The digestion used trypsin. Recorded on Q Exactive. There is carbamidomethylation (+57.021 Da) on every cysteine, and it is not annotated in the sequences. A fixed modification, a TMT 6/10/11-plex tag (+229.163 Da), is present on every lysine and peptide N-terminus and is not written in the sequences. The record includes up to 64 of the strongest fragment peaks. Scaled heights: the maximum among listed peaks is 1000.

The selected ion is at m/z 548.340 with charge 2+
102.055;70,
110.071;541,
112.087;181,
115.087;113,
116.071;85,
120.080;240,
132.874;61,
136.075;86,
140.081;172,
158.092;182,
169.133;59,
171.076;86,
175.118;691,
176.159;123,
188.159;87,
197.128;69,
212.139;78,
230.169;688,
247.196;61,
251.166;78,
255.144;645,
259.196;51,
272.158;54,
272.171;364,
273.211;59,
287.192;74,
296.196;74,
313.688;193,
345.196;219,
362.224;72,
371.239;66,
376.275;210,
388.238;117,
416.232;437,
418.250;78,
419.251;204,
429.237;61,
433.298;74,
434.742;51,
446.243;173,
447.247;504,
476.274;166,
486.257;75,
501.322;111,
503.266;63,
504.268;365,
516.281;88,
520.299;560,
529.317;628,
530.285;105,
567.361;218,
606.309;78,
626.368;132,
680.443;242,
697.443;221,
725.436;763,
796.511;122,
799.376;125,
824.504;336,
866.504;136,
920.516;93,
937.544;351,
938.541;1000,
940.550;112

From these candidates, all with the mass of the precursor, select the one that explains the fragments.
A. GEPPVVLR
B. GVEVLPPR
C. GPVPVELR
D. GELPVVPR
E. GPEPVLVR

Answer: D (GELPVVPR). Matched b and y ions by option: 4 for A, 4 for B, 2 for C, 11 for D and 2 for E.

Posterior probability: 99%
Interpreted peaks: 102.055 is immonium E | 112.087 is immonium R-NH3 | 158.092 is y1-NH3 | 175.118 is y1 | 230.169 is whole tag | 255.144 is y2-NH3 | 259.196 is a1 | 272.171 is y2 | 287.192 is b1 | 296.196 is int(PVV) | 371.239 is y3 | 388.238 is a2 | 416.232 is b2 | 501.322 is a3 | 529.317 is b3 | 567.361 is y5 | 626.368 is b4 | 680.443 is y6 | 697.443 is a5 | 725.436 is b5 | 796.511 is a6 | 824.504 is b6